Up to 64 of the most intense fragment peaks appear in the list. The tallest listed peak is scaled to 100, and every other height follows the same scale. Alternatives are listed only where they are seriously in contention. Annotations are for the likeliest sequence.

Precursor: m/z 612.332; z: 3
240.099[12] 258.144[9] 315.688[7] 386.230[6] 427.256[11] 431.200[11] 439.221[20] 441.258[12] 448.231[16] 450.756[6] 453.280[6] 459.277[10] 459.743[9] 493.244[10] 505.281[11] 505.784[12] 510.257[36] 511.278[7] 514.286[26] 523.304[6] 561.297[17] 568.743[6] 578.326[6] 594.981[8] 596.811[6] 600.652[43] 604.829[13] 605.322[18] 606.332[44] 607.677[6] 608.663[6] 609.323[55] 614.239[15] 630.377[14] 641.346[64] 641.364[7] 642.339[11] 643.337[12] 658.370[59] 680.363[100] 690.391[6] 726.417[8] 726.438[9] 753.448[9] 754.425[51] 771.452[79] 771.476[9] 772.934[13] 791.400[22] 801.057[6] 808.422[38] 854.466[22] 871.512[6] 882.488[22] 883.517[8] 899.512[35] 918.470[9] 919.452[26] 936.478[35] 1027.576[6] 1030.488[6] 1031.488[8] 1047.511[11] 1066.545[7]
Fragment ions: {"439.221": "y3+ +YEK", "510.257": "y4+ +A", "609.323": "y5+ +V", "680.363": "y6+ +A", "808.422": "y7+ +Q", "936.478": "y8+ +Q", "448.231": "b3+ +QYR", "658.370": "b5+ +PL", "771.452": "b6+ +L", "386.230": "b6++", "899.512": "b7+ +Q", "1027.576": "b8+ +Q", "514.286": "b8++", "578.326": "b9++ +Q", "258.144": "y2-H2O+", "791.400": "y7-NH3+", "918.470": "y8-H2O+", "919.452": "y8-NH3+", "459.743": "y8-H2O++", "1047.511": "y9-NH3+", "431.200": "b3-NH3+", "641.346": "b5-NH3+", "753.448": "b6-H2O+", "754.425": "b6-NH3+", "882.488": "b7-NH3+", "441.258": "b7-H2O++", "505.281": "b8-H2O++", "604.829": "b10-H2O++", "605.322": "b10-NH3++", "630.377": "a5+", "871.512": "a7+", "606.332": "p-H2O+++", "505.784": "b8-H2O++ M+1"}
Best candidate: QYRPLLQQQAVAYEK, very strong, 99%
Modifications: none
Theoretical neutral mass: 1833.9737 Da
Share of listed intensity explained: 74%
Bonds covered: 9 of 14
Neutral mass: 1833.974 Da

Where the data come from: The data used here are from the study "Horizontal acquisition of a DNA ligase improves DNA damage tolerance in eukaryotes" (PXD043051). The material is from Adineta vaga. Experimental condition: material: whole animal soluble protein extract. Digested with trypsin. Note that the instrument was timsTOF Pro.